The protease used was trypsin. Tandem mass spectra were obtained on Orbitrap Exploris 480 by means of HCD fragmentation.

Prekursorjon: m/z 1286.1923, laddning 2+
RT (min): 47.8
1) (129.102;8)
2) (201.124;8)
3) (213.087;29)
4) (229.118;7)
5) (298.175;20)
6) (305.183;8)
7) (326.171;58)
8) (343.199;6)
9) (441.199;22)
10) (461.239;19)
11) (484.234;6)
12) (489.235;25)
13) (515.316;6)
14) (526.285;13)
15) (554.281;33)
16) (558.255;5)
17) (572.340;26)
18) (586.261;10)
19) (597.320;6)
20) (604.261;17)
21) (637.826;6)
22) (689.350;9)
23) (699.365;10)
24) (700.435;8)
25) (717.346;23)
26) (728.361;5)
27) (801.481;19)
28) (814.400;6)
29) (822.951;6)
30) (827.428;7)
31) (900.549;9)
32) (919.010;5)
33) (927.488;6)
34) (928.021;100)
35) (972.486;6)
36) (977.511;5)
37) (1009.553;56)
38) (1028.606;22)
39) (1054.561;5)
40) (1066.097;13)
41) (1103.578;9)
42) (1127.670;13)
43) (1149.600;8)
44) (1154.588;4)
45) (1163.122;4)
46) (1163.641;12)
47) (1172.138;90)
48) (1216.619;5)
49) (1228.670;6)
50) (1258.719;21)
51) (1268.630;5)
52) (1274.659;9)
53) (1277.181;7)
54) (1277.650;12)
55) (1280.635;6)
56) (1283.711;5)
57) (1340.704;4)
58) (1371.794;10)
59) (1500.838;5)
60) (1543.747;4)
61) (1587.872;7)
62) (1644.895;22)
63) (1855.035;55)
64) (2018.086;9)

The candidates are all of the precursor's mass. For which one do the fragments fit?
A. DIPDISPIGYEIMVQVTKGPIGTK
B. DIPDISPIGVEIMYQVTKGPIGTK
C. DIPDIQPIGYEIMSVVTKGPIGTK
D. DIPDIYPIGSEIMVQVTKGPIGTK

(D)
Matching the b and y ions to the spectrum gives 21 for A, 17 for B, 15 for C and 29 for D.

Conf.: 0.99
Ion assignments: y1-18 = 129.102; a2 = 201.124; int PD = 213.087; b2 = 229.118; a3 = 298.175; y3 = 305.183; b3 = 326.171; b4 = 441.199; int PDIY = 489.235; y5 = 515.316; a5 = 526.285; b5 = 554.281; y6 = 572.340; int PIGSEI = 597.320; a6 = 689.350; y7 = 700.435; b6 = 717.346; y8 = 801.481; b7 = 814.400; y16^2+ = 822.951; y9 = 900.549; y18-18^2+ = 919.010; b8 = 927.488; y18^2+ = 928.021; y19^2+ = 1009.553; y10 = 1028.606; y20^2+ = 1066.097; y11 = 1127.670; y22-18^2+ = 1163.122; y22^2+ = 1172.138; y23^2+ = 1228.670; y12 = 1258.719; precursor-18^2+ = 1277.181; y13 = 1371.794; y14 = 1500.838; b14 = 1543.747; y15 = 1587.872; y16 = 1644.895; y18 = 1855.035; y19 = 2018.086